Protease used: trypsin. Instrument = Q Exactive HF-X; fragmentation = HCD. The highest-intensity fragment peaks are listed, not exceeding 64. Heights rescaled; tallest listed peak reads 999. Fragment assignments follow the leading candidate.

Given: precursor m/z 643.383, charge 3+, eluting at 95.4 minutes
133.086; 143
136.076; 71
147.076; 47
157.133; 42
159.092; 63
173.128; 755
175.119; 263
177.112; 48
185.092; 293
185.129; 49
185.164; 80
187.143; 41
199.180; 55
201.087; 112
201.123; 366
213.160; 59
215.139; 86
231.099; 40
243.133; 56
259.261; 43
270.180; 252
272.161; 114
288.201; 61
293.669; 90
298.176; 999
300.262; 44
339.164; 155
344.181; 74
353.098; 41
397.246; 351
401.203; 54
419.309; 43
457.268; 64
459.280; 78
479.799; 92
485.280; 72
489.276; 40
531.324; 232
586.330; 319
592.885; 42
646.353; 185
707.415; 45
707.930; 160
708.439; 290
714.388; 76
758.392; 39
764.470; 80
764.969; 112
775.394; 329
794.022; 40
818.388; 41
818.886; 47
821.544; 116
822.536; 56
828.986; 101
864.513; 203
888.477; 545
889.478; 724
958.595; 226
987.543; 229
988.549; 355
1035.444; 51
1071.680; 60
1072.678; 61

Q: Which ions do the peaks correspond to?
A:
  175.12 y1
  958.60 y8
  479.80 y8++
  1071.68 y9
  592.89 y10++
  707.93 y12++
  764.47 y13++
  828.99 y14++
  864.51 y15++
  201.12 b2
  272.16 b3
  401.20 b4
  173.13 a2
  344.18 internal-EIT
  457.27 internal-ITEL
  764.97 y13++ 13C
  1072.68 y9 13C

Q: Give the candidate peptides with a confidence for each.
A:
* SLAEITELIHIALLVHR (very high, 99%)